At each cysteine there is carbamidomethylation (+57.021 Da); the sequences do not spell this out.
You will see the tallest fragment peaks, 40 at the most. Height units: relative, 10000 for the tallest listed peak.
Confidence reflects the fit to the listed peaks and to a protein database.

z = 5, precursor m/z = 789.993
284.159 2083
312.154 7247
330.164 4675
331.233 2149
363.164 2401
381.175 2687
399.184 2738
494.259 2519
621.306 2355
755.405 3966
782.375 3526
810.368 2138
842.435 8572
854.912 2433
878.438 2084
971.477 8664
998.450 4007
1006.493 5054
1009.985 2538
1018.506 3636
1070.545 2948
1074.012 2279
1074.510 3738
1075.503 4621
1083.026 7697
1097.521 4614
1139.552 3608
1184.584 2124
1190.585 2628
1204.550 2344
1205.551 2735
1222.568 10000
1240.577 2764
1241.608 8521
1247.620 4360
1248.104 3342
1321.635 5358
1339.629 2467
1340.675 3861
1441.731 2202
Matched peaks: y3 +LAK (331.233) | y7 (755.405) | y8 +S (842.435) | y9 +E (971.477) | y10 +V (1070.545) | y11 +N (1184.584) | y12 +G (1241.608) | y12^2+ (621.306) | y13 +V (1340.675) | y14 +T (1441.731) | y19^2+ (1018.506) | y20^2+ +E (1083.026) | y21^2+ +I (1139.552) | y23^2+ +DT (1247.620) | b3 +ELS (330.164) | b11 (1240.577) | b12 +V (1339.629) | y19-NH3^2+ (1009.985) | y20-H2O^2+ (1074.012) | y20-NH3^2+ (1074.510) | b3-H2O (312.154) | b4-H2O (399.184) | b8-H2O (878.438) | b9-H2O (1006.493) | b11-H2O (1222.568) | b12-H2O (1321.635)
Sequences that fit: {"ELSSITHQQSEVIDTIENTIEHTVGNVESGHTELAK": "90%"}
Theoretical neutral mass: 3944.9239 Da
From protein: AAEL009398-PA (AaeL_AAEL009398, A0A1S4FMJ6)
Residues: 232-267
Observed mass: 3944.929 Da

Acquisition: Species listed for the study: Aedes aegypti and Dengue virus. Digested with trypsin.